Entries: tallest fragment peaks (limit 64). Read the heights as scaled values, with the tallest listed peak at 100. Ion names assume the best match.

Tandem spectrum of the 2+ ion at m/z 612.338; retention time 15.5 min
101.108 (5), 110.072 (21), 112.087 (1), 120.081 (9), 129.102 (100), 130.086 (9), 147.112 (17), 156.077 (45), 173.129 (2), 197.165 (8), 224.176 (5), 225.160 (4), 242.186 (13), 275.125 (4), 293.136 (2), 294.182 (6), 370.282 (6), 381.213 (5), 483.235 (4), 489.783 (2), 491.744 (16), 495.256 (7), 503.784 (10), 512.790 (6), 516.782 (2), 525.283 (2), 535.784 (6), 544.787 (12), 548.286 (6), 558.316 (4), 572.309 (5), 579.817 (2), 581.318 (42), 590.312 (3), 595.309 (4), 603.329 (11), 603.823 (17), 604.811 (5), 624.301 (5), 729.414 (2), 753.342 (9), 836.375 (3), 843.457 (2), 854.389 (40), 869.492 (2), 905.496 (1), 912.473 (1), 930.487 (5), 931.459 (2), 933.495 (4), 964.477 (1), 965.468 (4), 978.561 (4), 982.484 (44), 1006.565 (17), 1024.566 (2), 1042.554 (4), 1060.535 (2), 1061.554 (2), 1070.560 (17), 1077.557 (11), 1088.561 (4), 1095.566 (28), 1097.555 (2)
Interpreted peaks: a1 at 101.108, imm. F at 120.081, y1-H2O at 129.102, y1-NH3 at 130.086, y1 at 147.112, b2-H2O at 224.176, b2-NH3 at 225.160, b2 at 242.186, y2 at 294.182, b3 at 370.282, y3 at 381.213, y8-NH3²⁺ at 483.235, y8²⁺ at 491.744, y4 at 495.256, y9²⁺ at 548.286, precursor-H2O²⁺ at 603.329, precursor-NH3²⁺ at 603.823, y5 at 624.301, b6 at 729.414, y6 at 753.342, y7-H2O at 836.375, b7 at 843.457, y7 at 854.389, b8-H2O at 912.473, b8 at 930.487, y8-H2O at 964.477, y8-NH3 at 965.468, y8 at 982.484, b9-NH3 at 1060.535, b9 at 1077.557, y9 at 1095.566
First choice: KLKTEENSFK [99%]
Elemental formula: C54H90N14O18
Calculated mass: 1222.6558 Da
Matched intensity: 62%
Cleavages seen: 9 of 9
Species: Homo sapiens
Observed mass: 1222.661 Da

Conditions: Source organism: Homo sapiens. Experimental condition: strain: SUP-B15; material: cells; extract: HLA class I bound peptides (immunoprecipitation); method: Q Exactive. These are HCD spectra.